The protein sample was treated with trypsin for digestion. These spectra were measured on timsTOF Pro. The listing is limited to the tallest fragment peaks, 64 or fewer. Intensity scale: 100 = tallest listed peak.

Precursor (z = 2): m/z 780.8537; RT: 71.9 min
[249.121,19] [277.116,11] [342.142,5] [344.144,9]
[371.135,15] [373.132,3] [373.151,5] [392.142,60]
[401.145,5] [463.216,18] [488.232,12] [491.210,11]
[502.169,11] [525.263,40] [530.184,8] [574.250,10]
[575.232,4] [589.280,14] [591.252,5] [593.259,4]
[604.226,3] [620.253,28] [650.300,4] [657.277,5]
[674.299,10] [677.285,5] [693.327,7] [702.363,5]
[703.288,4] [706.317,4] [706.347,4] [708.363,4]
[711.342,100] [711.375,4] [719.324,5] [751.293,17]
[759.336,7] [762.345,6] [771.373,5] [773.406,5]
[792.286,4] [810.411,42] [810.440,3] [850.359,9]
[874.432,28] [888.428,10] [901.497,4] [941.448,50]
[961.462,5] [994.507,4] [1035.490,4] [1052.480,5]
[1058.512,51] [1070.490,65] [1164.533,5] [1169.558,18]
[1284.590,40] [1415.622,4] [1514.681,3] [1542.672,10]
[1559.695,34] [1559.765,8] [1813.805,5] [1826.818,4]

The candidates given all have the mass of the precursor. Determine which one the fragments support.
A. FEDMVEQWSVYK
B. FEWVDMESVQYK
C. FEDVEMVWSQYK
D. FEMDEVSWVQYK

Choice C, FEDVEMVWSQYK. b and y ions matched in the spectrum: 6 for A, 3 for B, 13 for C and 4 for D.

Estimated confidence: 0.99
Peak identities:
249.12  a2
277.12  b2
344.14  EDV internal
392.14  b3
463.22  a4
491.21  b4
525.26  y4
620.25  b5
693.33  y5-18
711.34  y5
751.29  b6
810.41  y6
850.36  b7
941.45  y7
1052.48  y8-18
1070.49  y8
1169.56  y9
1284.59  y10